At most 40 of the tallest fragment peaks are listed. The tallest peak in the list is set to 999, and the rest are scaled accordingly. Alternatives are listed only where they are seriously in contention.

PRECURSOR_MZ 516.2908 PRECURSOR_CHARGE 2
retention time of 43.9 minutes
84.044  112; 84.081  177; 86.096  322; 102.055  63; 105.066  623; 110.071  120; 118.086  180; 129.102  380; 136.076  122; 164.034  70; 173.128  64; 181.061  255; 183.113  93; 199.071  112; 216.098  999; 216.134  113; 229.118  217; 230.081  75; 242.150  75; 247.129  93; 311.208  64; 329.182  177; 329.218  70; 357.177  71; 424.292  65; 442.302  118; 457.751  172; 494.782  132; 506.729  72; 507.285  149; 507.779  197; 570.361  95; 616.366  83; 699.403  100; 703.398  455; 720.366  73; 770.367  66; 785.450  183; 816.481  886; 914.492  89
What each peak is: 84.044 -> Imm-E-H2O; 84.081 -> Imm-K-NH3; 86.096 -> Imm-L/I; 102.055 -> Imm-E; 118.086 -> y1+; 199.071 -> b2-NH3+; 216.098 -> b2+; 216.134 -> int(SK); 229.118 -> y2-H2O+; 242.150 -> int(QL); 247.129 -> y2+; 311.208 -> int(LSK-H2O); 329.182 -> b3+; 329.218 -> int(LSK); 357.177 -> y3-H2O+; 442.302 -> int(LSKL); 457.751 -> b8++; 507.285 -> prec-H2O++; 507.779 -> prec-NH3++; 616.366 -> y5+; 703.398 -> y6+; 785.450 -> b7+; 816.481 -> y7+; 914.492 -> b8+
Rank 1: SQLSKLQEV
Confidence: confident, 99%
Runners-up: -
PTMs: none | Monoisotopic mass: 1030.5659 Da | Matched intensity: 68% | Neutral mass: 1030.567 Da | Residues whose order the peaks leave open: S1-Q2, K5-Q7

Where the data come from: Organism of origin: Homo sapiens. The sample: run type: fraction series; strain: SK-N-MC expressing HLA-A*02:01; material: cells; health: Ewing sarcoma; treatment: interferon gamma; dose: 100 IU/mL; time: 24 h; extract: HLA class I peptides (bb7.2 immunoprecipitation); fraction: 6. Proteolytic digestion was not part of the sample preparation. Acquisition: HCD on Orbitrap Fusion.